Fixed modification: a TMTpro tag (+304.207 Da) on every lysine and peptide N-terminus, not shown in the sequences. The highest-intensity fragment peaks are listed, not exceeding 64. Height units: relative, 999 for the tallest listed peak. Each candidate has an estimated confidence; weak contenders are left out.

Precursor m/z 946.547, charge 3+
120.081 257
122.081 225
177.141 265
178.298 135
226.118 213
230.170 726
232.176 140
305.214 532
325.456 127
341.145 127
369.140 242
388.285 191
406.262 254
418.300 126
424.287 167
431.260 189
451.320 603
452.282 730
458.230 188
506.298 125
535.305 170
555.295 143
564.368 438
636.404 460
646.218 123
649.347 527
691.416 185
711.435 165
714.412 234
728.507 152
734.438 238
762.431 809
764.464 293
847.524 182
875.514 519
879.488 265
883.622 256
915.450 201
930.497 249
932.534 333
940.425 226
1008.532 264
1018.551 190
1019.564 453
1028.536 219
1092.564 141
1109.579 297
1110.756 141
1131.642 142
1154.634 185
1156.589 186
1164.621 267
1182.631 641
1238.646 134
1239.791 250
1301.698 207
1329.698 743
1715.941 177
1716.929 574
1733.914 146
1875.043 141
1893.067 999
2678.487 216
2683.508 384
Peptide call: FLAQDETFTQLENLKK
Confidence in the match: 99%
Other possibilities: none
Modified residues: only the fixed ones
Molecular formula: C111[13C]21H212N24[15N]6O37
Monoisotopic mass: 2836.6156 Da
Share of listed intensity explained: 25%
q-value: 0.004
Protein's organism: Mus musculus
Observed mass: 2836.619 Da
Order not shown by the fragments: L2-A3, F8-L11, N13-L14
Fragment annotation:
452.282 → b1
451.320 → y1
305.214 → intact tag
636.404 → b3
1109.579 → b7
764.464 → b4
879.488 → b5
1008.532 → b6
120.081 → immonium F
883.622 → y2
1239.791 → y5
424.287 → a1
1110.756 → y4
1238.646 → b8-H2O

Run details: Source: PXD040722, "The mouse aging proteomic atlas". Sample: Mus musculus. The sample: strain: C57BL/6J; genotype: wild type; mixed in run: ages 6, 15, 24 and 30 months. Proteolysis: trypsin. The experiment used Orbitrap Fusion Lumos as its mass spectrometer.